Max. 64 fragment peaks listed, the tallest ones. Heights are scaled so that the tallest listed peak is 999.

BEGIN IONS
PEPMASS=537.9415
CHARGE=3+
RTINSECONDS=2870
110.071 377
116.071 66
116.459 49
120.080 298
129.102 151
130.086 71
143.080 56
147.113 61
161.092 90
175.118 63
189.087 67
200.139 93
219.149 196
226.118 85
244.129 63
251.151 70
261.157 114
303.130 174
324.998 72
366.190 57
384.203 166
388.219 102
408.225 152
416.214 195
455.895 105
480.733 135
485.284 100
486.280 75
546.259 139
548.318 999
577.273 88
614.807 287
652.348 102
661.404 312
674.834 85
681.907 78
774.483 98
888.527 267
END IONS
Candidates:
1. FVHPNIDHMIFNK	high
Modifications: none; Formula: C75H110N20O18S; Precursor error: -0.1 ppm; Intensity explained: 46%; Cleavages seen: 7 of 12; Residues whose order the peaks leave open: F1-V2, P4-H8
Ions assigned:
mz,ion
110.071,immonium H
120.080,immonium F
129.102,y(1)-H2O+
130.086,y(1)-NH3+
147.113,y(1)+
219.149,a(2)+
244.129,y(2)-NH3+
261.157,y(2)+
366.190,b(3)-H2O+
384.203,b(3)+
408.225,y(3)+
455.895,y(11)+++
480.733,b(8)++
546.259,b(9)++
577.273,PNIDH internal
614.807,y(10)++
652.348,y(5)+
674.834,y(11)-NH3++
Another precursor seems to contribute: STNLIPIYR (2+, m/z 538.81): y(1)+ 175.118, b(2)+ 189.087, b(3)+ 303.130, b(4)+ 416.214, y(4)+ 548.318, y(5)+ 661.404, y(6)+ 774.483, y(7)+ 888.527

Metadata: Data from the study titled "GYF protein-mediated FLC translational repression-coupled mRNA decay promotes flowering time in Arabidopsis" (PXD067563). The material is from Arabidopsis thaliana. Sample conditions: material: seedlings; time: 1 week old; genotype: gyf-1 complemented with pGYF1-GYF1-GFP; treatment: GFP-Trap pull-down; extract: GFP-Trap immunoprecipitate, on-bead digest. Protease for the digest: trypsin. Note that the data were acquired on Orbitrap Eclipse with HCD fragmentation.